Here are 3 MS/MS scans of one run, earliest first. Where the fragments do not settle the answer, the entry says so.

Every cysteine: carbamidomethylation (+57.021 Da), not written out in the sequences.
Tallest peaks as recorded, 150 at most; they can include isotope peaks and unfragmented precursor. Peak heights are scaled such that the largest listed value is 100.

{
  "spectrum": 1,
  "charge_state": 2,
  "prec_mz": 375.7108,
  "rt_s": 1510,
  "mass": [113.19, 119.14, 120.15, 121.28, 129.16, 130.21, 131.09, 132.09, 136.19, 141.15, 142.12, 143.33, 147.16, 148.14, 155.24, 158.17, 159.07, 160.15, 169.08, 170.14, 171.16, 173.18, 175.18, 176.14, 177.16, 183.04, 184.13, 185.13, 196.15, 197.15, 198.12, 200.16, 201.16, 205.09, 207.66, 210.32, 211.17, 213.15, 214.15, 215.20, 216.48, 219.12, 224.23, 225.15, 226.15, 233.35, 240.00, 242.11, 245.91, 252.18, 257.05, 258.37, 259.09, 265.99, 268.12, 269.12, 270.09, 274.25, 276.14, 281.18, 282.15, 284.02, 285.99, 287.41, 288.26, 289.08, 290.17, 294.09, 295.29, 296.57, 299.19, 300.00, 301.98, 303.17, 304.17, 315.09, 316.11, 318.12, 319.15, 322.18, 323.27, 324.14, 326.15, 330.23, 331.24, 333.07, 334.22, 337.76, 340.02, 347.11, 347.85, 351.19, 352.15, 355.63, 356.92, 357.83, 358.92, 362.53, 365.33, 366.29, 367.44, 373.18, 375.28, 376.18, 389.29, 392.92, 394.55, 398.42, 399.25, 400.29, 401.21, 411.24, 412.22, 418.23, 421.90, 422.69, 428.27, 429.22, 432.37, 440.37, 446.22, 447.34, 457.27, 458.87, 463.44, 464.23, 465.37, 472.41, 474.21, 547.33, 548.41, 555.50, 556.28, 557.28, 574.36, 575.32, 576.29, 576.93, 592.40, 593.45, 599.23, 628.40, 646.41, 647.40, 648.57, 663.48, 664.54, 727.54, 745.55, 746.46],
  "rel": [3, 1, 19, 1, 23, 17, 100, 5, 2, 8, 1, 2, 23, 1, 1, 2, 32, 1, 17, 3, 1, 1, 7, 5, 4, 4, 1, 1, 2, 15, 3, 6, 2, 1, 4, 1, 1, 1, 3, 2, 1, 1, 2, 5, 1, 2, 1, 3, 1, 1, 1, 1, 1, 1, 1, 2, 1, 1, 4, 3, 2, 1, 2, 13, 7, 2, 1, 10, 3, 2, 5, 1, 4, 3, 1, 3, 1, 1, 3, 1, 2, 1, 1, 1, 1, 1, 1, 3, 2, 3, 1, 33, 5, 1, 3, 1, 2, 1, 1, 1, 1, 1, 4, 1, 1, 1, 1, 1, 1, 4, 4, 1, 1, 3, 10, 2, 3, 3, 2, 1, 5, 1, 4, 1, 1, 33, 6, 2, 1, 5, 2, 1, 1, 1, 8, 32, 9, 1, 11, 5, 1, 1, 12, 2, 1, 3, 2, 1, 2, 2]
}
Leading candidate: SAQLGFK [95%]
Chemical formula: C34H55N9O10; Share of listed intensity explained: 57%; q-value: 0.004
Labelled peaks:
- 120.15: immonium F
- 129.16: y1-H2O
- 131.09: a2
- 141.15: b2-H2O
- 147.16: y1
- 159.07: b2
- 269.12: b3-H2O
- 276.14: y2-H2O
- 294.09: y2
- 351.19: y3
- 352.15: y3 iso1
- 400.29: b4
- 457.27: b5
- 464.23: y4
- 465.37: y4 iso1
- 574.36: y5-H2O
- 575.32: y5-NH3
- 576.29: y5-NH3 iso1
- 592.40: y5
- 593.45: y5 iso1
- 646.41: y6-NH3
- 647.40: y6-NH3 iso1
- 663.48: y6

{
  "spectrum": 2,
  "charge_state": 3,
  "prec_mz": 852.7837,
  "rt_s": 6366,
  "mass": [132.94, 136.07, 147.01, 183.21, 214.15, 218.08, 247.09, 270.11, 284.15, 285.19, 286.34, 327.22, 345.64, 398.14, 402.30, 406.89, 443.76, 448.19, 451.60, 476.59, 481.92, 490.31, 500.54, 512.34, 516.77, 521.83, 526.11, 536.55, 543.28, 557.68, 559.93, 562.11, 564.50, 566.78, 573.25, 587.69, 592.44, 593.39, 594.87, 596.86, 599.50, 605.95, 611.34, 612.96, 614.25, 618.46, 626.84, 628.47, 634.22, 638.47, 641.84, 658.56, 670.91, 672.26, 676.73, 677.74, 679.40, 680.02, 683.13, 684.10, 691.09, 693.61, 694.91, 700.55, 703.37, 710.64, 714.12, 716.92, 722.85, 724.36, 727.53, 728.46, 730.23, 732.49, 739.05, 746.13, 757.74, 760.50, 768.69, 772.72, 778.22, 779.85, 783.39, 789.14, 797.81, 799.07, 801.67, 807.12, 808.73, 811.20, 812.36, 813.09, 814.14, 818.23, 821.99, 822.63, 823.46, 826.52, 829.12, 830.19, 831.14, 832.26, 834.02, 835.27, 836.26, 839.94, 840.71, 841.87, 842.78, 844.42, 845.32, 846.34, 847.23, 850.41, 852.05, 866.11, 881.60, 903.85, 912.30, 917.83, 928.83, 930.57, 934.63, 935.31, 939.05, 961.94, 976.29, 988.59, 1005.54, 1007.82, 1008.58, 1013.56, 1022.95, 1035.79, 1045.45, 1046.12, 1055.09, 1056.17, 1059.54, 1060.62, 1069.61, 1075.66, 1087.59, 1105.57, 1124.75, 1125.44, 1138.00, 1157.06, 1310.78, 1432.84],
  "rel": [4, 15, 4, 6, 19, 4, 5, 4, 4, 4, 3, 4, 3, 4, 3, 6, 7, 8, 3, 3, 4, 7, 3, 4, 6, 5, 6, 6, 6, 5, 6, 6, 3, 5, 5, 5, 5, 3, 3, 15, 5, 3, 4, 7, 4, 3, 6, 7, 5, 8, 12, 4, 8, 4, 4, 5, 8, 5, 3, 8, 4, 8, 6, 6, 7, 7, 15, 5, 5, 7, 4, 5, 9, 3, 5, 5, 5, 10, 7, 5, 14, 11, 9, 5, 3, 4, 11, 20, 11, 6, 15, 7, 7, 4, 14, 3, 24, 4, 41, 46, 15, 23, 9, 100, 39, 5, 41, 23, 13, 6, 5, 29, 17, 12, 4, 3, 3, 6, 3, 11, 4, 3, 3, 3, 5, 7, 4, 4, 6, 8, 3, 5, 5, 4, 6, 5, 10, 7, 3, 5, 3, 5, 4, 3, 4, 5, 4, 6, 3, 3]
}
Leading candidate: no reliable match

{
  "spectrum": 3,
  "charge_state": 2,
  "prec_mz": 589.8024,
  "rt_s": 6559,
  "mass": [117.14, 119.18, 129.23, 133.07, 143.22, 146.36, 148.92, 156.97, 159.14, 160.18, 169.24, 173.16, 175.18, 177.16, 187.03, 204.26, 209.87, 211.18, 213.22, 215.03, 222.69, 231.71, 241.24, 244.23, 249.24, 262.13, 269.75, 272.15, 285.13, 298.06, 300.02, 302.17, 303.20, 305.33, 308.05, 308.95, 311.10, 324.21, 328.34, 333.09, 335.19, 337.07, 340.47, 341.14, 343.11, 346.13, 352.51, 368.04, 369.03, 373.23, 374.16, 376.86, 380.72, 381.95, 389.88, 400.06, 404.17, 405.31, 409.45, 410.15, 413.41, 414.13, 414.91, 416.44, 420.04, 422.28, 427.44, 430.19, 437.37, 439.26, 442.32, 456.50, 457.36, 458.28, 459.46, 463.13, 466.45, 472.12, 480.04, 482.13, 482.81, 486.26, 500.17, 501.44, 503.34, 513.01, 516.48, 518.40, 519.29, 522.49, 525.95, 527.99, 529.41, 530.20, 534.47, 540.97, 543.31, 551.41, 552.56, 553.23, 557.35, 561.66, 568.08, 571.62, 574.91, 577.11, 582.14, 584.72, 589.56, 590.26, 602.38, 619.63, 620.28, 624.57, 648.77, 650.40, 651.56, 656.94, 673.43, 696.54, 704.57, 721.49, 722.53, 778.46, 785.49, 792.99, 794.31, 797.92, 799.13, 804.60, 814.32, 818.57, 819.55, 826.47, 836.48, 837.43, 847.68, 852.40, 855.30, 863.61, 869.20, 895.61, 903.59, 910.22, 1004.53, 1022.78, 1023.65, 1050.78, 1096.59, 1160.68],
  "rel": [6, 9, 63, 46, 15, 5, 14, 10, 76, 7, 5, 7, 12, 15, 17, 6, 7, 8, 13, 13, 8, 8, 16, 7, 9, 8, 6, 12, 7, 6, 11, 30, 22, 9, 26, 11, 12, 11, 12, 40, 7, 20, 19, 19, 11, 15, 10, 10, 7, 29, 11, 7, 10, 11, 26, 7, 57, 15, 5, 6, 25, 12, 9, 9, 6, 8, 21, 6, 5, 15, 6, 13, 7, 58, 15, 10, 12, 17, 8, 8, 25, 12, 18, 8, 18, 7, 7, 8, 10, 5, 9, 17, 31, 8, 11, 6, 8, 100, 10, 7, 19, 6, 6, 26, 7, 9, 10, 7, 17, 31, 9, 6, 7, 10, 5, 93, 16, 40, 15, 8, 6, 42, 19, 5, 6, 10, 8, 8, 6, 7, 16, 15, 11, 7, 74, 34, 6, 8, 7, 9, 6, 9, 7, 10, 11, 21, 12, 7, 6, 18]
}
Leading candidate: not identified

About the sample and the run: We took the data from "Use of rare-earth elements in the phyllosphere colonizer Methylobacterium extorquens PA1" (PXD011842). Origin (species): Methylorubrum extorquens PA1. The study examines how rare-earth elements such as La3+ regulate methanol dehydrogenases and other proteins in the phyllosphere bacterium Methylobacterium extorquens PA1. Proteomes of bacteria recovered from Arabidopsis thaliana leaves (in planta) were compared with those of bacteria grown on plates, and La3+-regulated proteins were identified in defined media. Experimental condition: strain: PA1; material: bacterial cells; setting: in planta (Arabidopsis thaliana phyllosphere). The sample was digested using trypsin. These are HCD spectra acquired on Orbitrap Fusion. MS2 resolution: low (0.5 m/z tolerance).